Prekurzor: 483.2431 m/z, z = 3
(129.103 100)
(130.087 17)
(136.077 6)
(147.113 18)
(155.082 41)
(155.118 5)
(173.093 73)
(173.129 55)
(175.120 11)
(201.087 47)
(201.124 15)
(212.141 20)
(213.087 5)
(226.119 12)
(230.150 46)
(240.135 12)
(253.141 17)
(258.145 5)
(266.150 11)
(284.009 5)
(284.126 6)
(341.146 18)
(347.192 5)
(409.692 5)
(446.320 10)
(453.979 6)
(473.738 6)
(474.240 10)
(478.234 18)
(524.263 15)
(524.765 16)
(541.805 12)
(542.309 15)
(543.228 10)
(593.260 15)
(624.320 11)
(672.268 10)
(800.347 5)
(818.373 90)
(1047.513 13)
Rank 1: AETVTKPQDMAEK 99%
Modified residues: none; Chemical formula: C60H102N16O23S; Calculated monoisotopic mass: 1446.7024 Da; Share of listed intensity explained: 79%; Protein match: Tumor necrosis factor receptor superfamily member 8 (TNFRSF8, P28908); Location: 308-320; Organism: Homo sapiens; Stretches of unproven order: A1-E2, T3-V4, P7-Q8, A11-E12
Fragment annotation: 129.10 = y1-H2O, 130.09 = y1-NH3, 147.11 = y1, 173.09 = a2, 173.13 = internal-TV-CO, 201.09 = b2, 201.12 = internal-TV, 212.14 = internal-TK-H2O, 226.12 = internal-PQ, 230.15 = internal-TK, 258.15 = y2-H2O, 284.13 = b3-H2O, 341.15 = internal-PQD, 347.19 = y3, 409.69 = y7^2, 473.74 = y8^2, 478.23 = y4, 524.26 = y9^2, 524.77 = y9^2 isotope, 543.23 = internal-PQDMA, 593.26 = y5, 624.32 = y11^2, 672.27 = internal-PQDMAE, 818.37 = y7, 1047.51 = y9

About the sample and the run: Sample source (organism): Homo sapiens. How were the ions fragmented? By HCD.